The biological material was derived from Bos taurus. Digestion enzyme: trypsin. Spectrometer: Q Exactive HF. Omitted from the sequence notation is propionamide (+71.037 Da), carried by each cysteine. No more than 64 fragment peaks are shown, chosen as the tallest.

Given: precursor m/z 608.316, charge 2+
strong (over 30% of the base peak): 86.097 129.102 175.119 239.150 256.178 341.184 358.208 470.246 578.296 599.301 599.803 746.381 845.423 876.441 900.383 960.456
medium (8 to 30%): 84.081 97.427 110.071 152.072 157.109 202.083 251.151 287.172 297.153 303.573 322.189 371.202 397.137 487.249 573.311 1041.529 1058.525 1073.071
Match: VRDFVEHSAR, probability 0.99
Elemental formula: C52H82N18O16
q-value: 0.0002
Protein match: Phosphoenolpyruvate carboxykinase [GTP], mitochondrial (PCK2, F1MDS3)
Measured neutral mass: 1214.617 Da
What each peak is: 175.119 is y1, 470.246 is y4, 599.301 is y5, 845.423 is y7, 960.456 is y8, 256.178 is b2, 371.202 is b3, 746.381 is b6, 1041.529 is b9, 157.109 is y1-H2O, 239.150 is b2-NH3, 599.803 is parent-NH3++, 110.071 is imm. H